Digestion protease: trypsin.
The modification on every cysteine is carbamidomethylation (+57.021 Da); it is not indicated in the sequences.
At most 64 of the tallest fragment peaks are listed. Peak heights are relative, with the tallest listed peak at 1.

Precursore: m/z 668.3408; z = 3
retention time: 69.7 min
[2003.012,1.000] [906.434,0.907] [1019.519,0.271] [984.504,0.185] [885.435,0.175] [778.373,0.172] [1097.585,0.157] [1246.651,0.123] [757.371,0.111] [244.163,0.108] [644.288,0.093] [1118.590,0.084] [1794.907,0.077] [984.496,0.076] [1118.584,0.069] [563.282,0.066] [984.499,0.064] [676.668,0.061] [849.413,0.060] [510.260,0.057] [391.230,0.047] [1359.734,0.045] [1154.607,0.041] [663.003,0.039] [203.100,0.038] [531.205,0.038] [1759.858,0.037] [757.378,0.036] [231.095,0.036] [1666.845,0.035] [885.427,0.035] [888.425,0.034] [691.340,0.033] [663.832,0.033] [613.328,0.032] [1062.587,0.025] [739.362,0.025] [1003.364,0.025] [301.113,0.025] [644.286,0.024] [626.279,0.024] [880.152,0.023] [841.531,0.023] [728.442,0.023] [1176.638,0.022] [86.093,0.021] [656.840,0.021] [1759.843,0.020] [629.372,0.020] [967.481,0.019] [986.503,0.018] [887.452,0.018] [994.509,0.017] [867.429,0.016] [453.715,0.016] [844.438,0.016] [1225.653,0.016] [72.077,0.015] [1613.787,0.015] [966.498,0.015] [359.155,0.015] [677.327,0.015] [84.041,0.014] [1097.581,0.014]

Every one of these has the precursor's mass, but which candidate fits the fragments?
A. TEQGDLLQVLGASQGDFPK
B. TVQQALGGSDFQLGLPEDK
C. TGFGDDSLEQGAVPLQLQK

A, namely TEQGDLLQVLGASQGDFPK. The counts of b and y ions that match are 24 for A, 0 for B and 0 for C.

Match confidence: 99%
Identified fragments: 203.100 is a2 | 231.095 is b2 | 244.163 is y2 | 301.113 is QGD internal | 359.155 is b3 | 391.230 is y3 | 453.715 is y9^2 | 510.260 is y10^2 | 531.205 is b5 | 563.282 is y5 | 626.279 is b6-H2O | 644.288 is b6 | 691.340 is y6 | 739.362 is b7-H2O | 757.371 is b7 | 778.373 is y7 | 849.413 is y8 | 867.429 is b8-H2O | 885.427 is b8 | 888.425 is y9-H2O | 906.434 is y9 | 966.498 is b9-H2O | 967.481 is b9-NH3 | 984.499 is b9 | 1019.519 is y10 | 1097.585 is b10 | 1118.584 is y11 | 1154.607 is b11 | 1225.653 is b12 | 1246.651 is y12 | 1359.734 is y13 | 1759.843 is b17 | 2003.012 is precursor